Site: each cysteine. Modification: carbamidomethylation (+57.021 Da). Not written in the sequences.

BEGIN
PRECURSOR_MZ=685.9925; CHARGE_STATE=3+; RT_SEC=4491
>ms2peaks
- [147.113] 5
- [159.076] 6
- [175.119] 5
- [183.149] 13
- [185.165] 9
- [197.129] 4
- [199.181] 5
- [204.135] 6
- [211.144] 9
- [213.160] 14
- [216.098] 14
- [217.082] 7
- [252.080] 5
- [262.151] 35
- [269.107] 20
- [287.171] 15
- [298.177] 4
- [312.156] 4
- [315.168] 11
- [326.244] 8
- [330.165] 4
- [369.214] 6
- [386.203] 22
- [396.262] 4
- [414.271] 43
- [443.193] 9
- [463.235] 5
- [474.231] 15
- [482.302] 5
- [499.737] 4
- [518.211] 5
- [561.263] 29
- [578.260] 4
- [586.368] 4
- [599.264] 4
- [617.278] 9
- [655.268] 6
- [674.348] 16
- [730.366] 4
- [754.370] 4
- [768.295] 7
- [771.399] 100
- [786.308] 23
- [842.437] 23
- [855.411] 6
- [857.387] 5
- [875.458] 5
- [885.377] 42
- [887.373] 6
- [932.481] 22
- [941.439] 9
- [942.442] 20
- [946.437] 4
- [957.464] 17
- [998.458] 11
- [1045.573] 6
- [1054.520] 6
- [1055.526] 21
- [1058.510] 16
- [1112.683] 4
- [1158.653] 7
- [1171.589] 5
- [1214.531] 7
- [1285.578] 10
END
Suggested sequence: MHPGMTMVLTDAPLSPDSR 99%
Elemental formula: C86H142N24O28S3
Monoisotopic mass: 2054.9588 Da
Bonds covered: 13 of 18
Peak identities: 175.119 y1 | 262.151 y2 | 474.231 y4 | 561.263 y5 | 674.348 y6 | 771.399 y7 | 386.203 y7(2+) | 842.437 y8 | 957.464 y9 | 1058.510 y10 | 1171.589 y11 | 269.107 b2 | 655.268 b6 | 786.308 b7 | 885.377 b8 | 443.193 b8(2+) | 998.458 b9 | 499.737 b9(2+) | 1214.531 b11 | 1285.578 b12 | 941.439 b18(2+) | 754.370 y7-NH3 | 768.295 b7-H2O | 857.387 a8 | 183.149 int PL-CO | 185.165 int VL-CO | 211.144 int PL | 213.160 int VL | 217.082 int TD | 298.177 int PLS | 312.156 int LTD-H2O | 330.165 int LTD | 369.214 int APLS | 518.211 int PGMTM | 617.278 int PGMTMV

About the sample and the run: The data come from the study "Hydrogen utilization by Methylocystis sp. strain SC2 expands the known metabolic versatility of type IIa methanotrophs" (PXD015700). The sample under study is from Methylocystis hydrogenophila. Experimental condition: strain: SC2; material: cells. The digest was prepared with trypsin. The instrument in this experiment was Q Exactive.